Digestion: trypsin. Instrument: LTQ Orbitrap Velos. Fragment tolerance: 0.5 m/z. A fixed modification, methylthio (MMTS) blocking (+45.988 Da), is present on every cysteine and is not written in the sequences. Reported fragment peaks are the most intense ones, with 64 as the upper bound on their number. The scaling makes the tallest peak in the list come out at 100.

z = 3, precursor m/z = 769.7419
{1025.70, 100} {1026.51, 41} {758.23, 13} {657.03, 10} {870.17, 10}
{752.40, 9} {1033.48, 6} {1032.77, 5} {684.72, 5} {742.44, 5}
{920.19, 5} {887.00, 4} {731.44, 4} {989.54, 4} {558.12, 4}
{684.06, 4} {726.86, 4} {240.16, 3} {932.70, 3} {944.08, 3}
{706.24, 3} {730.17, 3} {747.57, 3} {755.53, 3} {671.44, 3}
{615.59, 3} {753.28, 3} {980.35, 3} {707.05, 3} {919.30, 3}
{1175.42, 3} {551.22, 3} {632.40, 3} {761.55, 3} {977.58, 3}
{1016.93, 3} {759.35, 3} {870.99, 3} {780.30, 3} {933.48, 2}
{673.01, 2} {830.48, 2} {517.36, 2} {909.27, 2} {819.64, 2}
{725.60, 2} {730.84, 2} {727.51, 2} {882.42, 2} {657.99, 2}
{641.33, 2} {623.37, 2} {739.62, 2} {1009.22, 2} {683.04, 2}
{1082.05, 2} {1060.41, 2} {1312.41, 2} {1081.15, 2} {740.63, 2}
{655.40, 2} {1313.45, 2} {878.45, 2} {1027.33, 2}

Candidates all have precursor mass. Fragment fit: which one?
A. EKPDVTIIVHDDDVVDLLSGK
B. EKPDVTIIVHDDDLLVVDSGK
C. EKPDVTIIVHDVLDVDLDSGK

Option A.

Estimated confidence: 0.99
Ion assignments:
m/z 517.36: y5
m/z 632.40: y6 +D
m/z 731.44: y7 +V
m/z 830.48: y8 +V
m/z 657.03: y12(2+)
m/z 819.64: y15(2+) +IIV
m/z 870.17: y16(2+) +T
m/z 1025.70: y19(2+) +PDV
m/z 240.16: b2-18
m/z 551.22: b5-18